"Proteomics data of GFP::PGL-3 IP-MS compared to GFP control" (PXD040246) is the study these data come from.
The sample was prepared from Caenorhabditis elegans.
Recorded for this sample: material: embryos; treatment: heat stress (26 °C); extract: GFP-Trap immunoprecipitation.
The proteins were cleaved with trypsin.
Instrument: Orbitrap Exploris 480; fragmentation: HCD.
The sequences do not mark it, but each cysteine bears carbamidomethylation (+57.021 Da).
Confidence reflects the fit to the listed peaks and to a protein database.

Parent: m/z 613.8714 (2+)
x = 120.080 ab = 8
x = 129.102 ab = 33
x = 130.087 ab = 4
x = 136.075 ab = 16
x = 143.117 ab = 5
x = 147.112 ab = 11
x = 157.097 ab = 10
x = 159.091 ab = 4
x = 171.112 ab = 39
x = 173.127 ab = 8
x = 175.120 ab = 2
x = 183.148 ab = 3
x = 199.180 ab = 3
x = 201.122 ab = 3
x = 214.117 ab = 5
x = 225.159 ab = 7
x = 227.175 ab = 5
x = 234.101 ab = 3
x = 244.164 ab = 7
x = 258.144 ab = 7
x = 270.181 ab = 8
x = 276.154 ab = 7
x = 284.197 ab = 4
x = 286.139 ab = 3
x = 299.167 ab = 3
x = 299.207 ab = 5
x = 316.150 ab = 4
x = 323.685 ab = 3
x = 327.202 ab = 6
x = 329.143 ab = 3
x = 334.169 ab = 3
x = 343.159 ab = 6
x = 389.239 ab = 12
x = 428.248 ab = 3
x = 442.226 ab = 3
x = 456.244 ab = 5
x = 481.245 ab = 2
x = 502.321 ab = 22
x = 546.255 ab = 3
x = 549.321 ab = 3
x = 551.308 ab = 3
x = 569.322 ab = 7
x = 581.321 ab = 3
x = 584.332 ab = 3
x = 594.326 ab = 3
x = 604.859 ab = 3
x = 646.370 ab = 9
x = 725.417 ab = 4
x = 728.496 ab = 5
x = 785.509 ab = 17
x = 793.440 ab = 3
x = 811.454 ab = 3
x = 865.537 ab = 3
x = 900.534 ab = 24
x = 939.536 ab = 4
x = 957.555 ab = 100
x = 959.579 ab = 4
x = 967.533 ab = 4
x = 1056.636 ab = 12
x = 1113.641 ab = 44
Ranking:
- IGVGN[Deamidated]GLILLEK	99%
Modifications: deamidation on N5; Formula: C56H99N13O17; Precursor mass error: +0.0 ppm; Bond coverage: 10 of 11; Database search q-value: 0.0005; From protein: CAP-G condensin subunit (capg-2, Q20818); Position in protein: 82-93; Protein's organism: Caenorhabditis elegans; Residues whose order the peaks leave open: none
Assigned peaks:
x = 120.080 ab = 8 ann = none
x = 129.102 ab = 33 ann = y1-18
x = 130.087 ab = 4 ann = y1-17
x = 136.075 ab = 16 ann = none
x = 143.117 ab = 5 ann = a2
x = 147.112 ab = 11 ann = y1
x = 157.097 ab = 10 ann = internal GV
x = 159.091 ab = 4 ann = none
x = 171.112 ab = 39 ann = b2
x = 173.127 ab = 8 ann = none
x = 175.120 ab = 2 ann = none
x = 183.148 ab = 3 ann = none
x = 199.180 ab = 3 ann = internal LI-28
x = 201.122 ab = 3 ann = none
x = 214.117 ab = 5 ann = internal GVG
x = 225.159 ab = 7 ann = none
x = 227.175 ab = 5 ann = internal LI
x = 234.101 ab = 3 ann = none
x = 244.164 ab = 7 ann = none
x = 258.144 ab = 7 ann = y2-18
x = 270.181 ab = 8 ann = b3
x = 276.154 ab = 7 ann = y2
x = 284.197 ab = 4 ann = internal GLI
x = 286.139 ab = 3 ann = internal N[Deamidated]GL
x = 299.167 ab = 3 ann = none
x = 299.207 ab = 5 ann = a4
x = 316.150 ab = 4 ann = none
x = 323.685 ab = 3 ann = none
x = 327.202 ab = 6 ann = b4
x = 329.143 ab = 3 ann = internal GVGN[Deamidated]
x = 334.169 ab = 3 ann = none
x = 343.159 ab = 6 ann = internal GN[Deamidated]GL
x = 389.239 ab = 12 ann = y3
x = 428.248 ab = 3 ann = none
x = 442.226 ab = 3 ann = b5
x = 456.244 ab = 5 ann = none
x = 481.245 ab = 2 ann = b6-18
x = 502.321 ab = 22 ann = y4
x = 546.255 ab = 3 ann = none
x = 549.321 ab = 3 ann = none
x = 551.308 ab = 3 ann = none
x = 569.322 ab = 7 ann = none
x = 581.321 ab = 3 ann = none
x = 584.332 ab = 3 ann = none
x = 594.326 ab = 3 ann = b7-18
x = 604.859 ab = 3 ann = p-18^2
x = 646.370 ab = 9 ann = none
x = 725.417 ab = 4 ann = b8
x = 728.496 ab = 5 ann = y6
x = 785.509 ab = 17 ann = y7
x = 793.440 ab = 3 ann = none
x = 811.454 ab = 3 ann = none
x = 865.537 ab = 3 ann = none
x = 900.534 ab = 24 ann = y8
x = 939.536 ab = 4 ann = y9-18
x = 957.555 ab = 100 ann = y9
x = 959.579 ab = 4 ann = none
x = 967.533 ab = 4 ann = none
x = 1056.636 ab = 12 ann = y10
x = 1113.641 ab = 44 ann = y11